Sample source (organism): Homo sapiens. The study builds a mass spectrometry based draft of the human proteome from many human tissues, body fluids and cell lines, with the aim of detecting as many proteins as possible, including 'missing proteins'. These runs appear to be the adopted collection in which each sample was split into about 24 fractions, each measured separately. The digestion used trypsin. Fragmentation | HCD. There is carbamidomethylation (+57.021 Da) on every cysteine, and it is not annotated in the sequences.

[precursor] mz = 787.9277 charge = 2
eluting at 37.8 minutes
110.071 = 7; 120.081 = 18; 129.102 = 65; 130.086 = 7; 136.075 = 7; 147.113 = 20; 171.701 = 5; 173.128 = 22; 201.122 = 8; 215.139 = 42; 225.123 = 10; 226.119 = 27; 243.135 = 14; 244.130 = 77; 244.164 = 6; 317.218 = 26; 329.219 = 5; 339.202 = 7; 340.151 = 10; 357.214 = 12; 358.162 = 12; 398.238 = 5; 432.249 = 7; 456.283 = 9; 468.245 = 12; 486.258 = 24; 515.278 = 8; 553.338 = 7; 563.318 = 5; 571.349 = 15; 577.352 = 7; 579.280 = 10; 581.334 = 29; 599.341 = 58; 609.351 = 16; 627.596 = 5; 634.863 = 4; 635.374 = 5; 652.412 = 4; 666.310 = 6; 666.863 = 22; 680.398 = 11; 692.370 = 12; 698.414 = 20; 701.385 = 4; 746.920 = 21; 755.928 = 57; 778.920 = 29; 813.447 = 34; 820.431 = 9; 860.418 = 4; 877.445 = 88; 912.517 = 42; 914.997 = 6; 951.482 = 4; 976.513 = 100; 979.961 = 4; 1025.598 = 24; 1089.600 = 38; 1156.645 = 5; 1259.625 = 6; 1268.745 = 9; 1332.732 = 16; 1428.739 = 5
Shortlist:
1) EIDKIVGQLM[Oxidation]DGLK (confidence 99%)
Molecular formula: C68H119N17O23S
Calculated mass: 1573.8385 Da
From protein: Autotaxin (ENPP2, Q13822)
Observed mass: 1573.841 Da
Stretches of unproven order: E1-I2, G12-L13
What each peak is: 147.113 [y(1)] | 317.218 [y(3)] | 432.249 [y(4)] | 579.280 [y(5)] | 692.370 [y(6)] | 820.431 [y(7)] | 877.445 [y(8)] | 976.513 [y(9)] | 1089.600 [y(10)] | 609.351 [y(11)++] | 1332.732 [y(12)] | 666.863 [y(12)++] | 243.135 [b(2)] | 358.162 [b(3)] | 486.258 [b(4)] | 599.341 [b(5)] | 698.414 [b(6)] | 1428.739 [b(13)] | 129.102 [y(1)-H2O] | 130.086 [y(1)-NH3] | 813.447 [y(8)-CH4SO] | 860.418 [y(8)-NH3] | 912.517 [y(9)-CH4SO] | 1025.598 [y(10)-CH4SO] | 577.352 [y(11)-CH4SO++] | 634.863 [y(12)-CH4SO++] | 225.123 [b(2)-H2O] | 340.151 [b(3)-H2O] | 468.245 [b(4)-H2O] | 581.334 [b(5)-H2O] | 680.398 [b(6)-H2O] | 215.139 [a(2)] | 571.349 [a(5)] | 755.928 [prec-CH4SO++] | 778.920 [prec-H2O++] | 244.130 [int(DK)] | 357.214 [int(IDK)] | 398.238 [int(IVGQ)] | 456.283 [int(DKIV)]